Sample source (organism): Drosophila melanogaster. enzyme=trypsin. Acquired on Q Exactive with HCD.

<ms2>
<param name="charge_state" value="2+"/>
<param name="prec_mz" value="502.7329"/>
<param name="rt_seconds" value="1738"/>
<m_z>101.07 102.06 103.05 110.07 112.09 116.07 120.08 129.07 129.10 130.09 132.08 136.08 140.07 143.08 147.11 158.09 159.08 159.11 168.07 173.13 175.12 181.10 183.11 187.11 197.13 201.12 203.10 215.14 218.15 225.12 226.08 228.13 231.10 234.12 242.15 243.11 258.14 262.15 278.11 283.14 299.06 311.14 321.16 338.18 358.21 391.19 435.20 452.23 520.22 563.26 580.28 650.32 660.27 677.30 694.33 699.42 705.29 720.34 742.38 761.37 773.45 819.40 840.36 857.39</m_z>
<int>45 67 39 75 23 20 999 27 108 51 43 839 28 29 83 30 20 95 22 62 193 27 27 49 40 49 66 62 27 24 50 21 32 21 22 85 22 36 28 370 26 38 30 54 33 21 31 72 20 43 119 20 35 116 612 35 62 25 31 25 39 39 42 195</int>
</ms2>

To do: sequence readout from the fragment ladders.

The 2+ precursor ion, m/z 502.7329, has neutral mass 1003.451 Da.

Take water plus a proton (19.018) as the start and read the y series from the C-terminus:
y1 175.12: +156.10 = R
y2 338.18: +163.06 = Y
y3 452.23: +114.05 = N
y4 580.28: +128.05 = Q
y5 694.33: +114.05 = N
y6 857.39: +163.06 = Y
MH+ exceeds the last y ion by 147.07, corresponding to F

FYNQNYR is the matched peptide, and its calculated mass is 1003.451 Da.

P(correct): 99%
Peak labels: 175.12 is y1, 338.18 is y2, 452.23 is y3, 580.28 is y4, 694.33 is y5, 857.39 is y6, 311.14 is b2, 158.09 is y1-17, 321.16 is y2-17, 435.20 is y3-17, 563.26 is y4-17, 677.30 is y5-17, 840.36 is y6-17, 283.14 is a2, 243.11 is int. NQ, 278.11 is int. YN, 520.22 is int. YNQN, 101.07 is imm Q, 112.09 is imm R-17, 120.08 is imm F, 136.08 is imm Y